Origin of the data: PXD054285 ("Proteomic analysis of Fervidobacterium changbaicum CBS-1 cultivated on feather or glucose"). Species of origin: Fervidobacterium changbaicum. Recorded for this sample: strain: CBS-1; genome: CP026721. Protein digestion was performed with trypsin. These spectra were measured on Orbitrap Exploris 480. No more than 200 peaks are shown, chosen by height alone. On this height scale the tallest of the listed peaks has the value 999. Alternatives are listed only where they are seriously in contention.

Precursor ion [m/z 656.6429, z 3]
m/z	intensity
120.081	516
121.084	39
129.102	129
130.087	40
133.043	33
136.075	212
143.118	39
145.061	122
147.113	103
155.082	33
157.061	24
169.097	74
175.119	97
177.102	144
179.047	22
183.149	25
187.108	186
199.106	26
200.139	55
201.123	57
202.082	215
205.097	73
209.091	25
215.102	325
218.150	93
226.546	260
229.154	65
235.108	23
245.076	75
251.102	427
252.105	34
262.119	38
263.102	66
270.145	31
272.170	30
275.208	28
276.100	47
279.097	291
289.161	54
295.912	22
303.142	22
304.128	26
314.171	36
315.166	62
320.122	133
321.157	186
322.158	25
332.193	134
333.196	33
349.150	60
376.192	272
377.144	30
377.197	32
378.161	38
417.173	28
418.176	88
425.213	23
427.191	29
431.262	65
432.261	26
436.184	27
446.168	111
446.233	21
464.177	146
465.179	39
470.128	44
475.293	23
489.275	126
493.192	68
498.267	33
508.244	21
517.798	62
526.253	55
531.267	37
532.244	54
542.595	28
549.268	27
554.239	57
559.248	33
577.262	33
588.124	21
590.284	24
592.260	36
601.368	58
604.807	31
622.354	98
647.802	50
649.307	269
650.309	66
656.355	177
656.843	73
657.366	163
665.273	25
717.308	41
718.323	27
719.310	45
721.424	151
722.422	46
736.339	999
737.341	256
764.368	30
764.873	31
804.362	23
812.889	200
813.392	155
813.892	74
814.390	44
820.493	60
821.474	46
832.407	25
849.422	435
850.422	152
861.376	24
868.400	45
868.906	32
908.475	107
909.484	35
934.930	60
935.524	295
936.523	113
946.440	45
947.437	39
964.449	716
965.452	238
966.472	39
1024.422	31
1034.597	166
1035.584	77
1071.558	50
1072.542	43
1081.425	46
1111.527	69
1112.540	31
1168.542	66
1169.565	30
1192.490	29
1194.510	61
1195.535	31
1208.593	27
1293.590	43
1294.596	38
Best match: VDEPGFDHYSGYGLVNAK
Confidence in the match: firm
Also possible: none close
Chemical formula: C89H126N22O29
Error: +0.4 ppm
Explained intensity: 25%
Organism: Fervidobacterium changbaicum
What each peak is: Imm-F 120.081, Imm-F iso1 121.084, y1-18 129.102, y1-17 130.087, Imm-Y 136.075, y1 147.113, a2 187.108, y2-18 200.139, y2-17 201.123, b2 215.102, y2 218.150, y3-17 315.166, int GFD 320.122, y3 332.193, y3 iso1 333.196, int PGFD 417.173, y4 431.262, y4 iso1 432.261, y9-17^2 446.233, int PGFDH 554.239, y6 601.368, y11^2 604.807, y14^2 764.368, y14^2 iso1 764.873, y15^2 812.889, y15^2 iso1 813.392, y15^2 iso2 813.892, y15^2 iso3 814.390, y16-18^2 868.400, y16-18^2 iso1 868.906, y9 908.475, y9 iso1 909.484, y17^2 934.930, y10 1071.558, y11 1208.593